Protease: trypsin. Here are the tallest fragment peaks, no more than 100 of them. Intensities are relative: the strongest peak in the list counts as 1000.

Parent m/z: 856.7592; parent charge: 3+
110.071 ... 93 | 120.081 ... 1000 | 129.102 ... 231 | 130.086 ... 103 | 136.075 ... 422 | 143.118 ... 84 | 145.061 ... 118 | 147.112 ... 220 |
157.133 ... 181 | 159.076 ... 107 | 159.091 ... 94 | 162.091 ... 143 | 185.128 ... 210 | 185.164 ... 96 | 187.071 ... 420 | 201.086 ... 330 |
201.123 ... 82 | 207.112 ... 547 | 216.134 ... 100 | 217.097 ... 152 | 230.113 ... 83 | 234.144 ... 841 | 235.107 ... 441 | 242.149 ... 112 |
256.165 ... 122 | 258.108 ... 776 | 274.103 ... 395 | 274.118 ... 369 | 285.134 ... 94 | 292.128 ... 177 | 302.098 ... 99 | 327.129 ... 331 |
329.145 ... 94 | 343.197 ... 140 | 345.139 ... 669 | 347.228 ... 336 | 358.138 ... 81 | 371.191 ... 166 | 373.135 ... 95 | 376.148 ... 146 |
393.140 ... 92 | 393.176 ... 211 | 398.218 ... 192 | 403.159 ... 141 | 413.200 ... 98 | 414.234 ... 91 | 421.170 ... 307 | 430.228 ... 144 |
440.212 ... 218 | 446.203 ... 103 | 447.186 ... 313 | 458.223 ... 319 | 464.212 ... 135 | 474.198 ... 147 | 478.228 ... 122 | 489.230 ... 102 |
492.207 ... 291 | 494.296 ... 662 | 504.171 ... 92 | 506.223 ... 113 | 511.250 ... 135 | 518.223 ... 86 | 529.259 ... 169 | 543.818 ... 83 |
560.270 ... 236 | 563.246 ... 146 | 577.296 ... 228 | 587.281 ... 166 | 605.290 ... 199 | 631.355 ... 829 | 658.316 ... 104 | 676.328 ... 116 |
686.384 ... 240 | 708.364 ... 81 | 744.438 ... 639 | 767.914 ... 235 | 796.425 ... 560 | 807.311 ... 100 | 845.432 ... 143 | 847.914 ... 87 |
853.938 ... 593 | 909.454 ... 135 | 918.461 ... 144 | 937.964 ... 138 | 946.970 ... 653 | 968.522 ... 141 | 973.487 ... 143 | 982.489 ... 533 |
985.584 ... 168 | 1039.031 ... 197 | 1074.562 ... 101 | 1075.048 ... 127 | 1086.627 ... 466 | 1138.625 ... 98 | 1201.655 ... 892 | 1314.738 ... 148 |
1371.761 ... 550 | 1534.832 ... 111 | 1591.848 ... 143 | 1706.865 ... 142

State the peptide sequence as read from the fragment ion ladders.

The precursor ion at m/z 856.7592 carries charge 3+, so its neutral mass is 2567.256 Da.

The y ions, taken from the C-terminus, build up from water plus a proton (19.018):
y1 147.112: +128.094 = K
y2 234.144: +87.032 = S
y3 347.228: +113.084 = L/I
y4 494.296: +147.068 = F
y5 631.355: +137.059 = H
y6 744.438: +113.083 = L/I
y8 985.584: +241.146 = a gap that could be L/I + Q
y9 1086.627: +101.043 = T
y10 1201.655: +115.028 = D
y11 1314.738: +113.083 = L/I
y12 1371.761: +57.023 = G
y13 1534.832: +163.071 = Y
y14 1591.848: +57.016 = G
y15 1706.865: +115.017 = maybe D
Final y -> MH+: 861.40 = an unread stretch

b series from the N-terminal end, starting value H+ (1.007):
b2 235.107: +234.100 = a gap that could be A + Y, or F + S, or H + P
b3 292.128: +57.021 = G
b4 421.170: +129.042 = E
b5 492.207: +71.037 = A
b6 605.290: +113.083 = L/I
b7 676.328: +71.038 = A

b 676.328 plus y 1706.865 differs from the neutral mass plus two protons by 186.08 = a gap that could be W, or A + D, or E + G

So far the sequence reads [234.100]GEALA[186.08][115.017]GYGLDT[241.146]LHFLSK, with masses in place of the unread parts. Any L could be I.

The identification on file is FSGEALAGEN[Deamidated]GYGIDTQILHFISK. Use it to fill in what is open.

234.100 Da is FS, whose residues add up to 234.100.
186.08 Da is GE, whose residues add up to 186.064.
115.017 Da is N[Deamidated], whose residues add up to 115.027.
241.146 Da is QI, whose residues add up to 241.143.
Whole peptide: calculated 2567.254 Da, measured 2567.256.

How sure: very high
Peak labels:
110.071: immonium H
120.081: immonium F
129.102: y1-H2O
130.086: y1-NH3
136.075: immonium Y
145.061: internal SG
147.112: y1
157.133: internal AL-CO
159.076: internal GE-CO
185.128: internal AL
187.071: internal GE
201.086: internal EA
201.123: internal IS
207.112: a2
216.134: y2-H2O
217.097: b2-H2O
230.113: internal TQ
234.144: y2
235.107: b2
242.149: internal QI
256.165: internal ALA
258.108: internal GEA
274.103: internal SGE
274.118: b3-H2O
285.134: internal HF
292.128: b3
302.098: internal GEN[Deamidated]
327.129: internal DTQ-H2O
343.197: internal TQI
345.139: internal DTQ
347.228: y3
371.191: internal GEAL
373.135: internal AGEN[Deamidated]
393.140: internal N[Deamidated]GYG
393.176: a4
398.218: internal LHF
403.159: b4-H2O
421.170: b4
458.223: internal IDTQ
464.212: a5
474.198: b5-H2O
492.207: b5
494.296: y4
543.818: y9^2
577.296: a6
587.281: b6-H2O
605.290: b6
631.355: y5
658.316: b7-H2O
676.328: b7
686.384: y12^2
744.438: y6
767.914: y13^2
796.425: y14^2
845.432: y15-NH3^2
853.938: y15^2
909.454: y16-H2O^2
918.461: y16^2
937.964: y17-H2O^2
946.970: y17^2
973.487: y18-H2O^2
982.489: y18^2
985.584: y8
1039.031: y19^2
1086.627: y9
1201.655: y10
1314.738: y11
1371.761: y12
1534.832: y13
1591.848: y14
1706.865: y15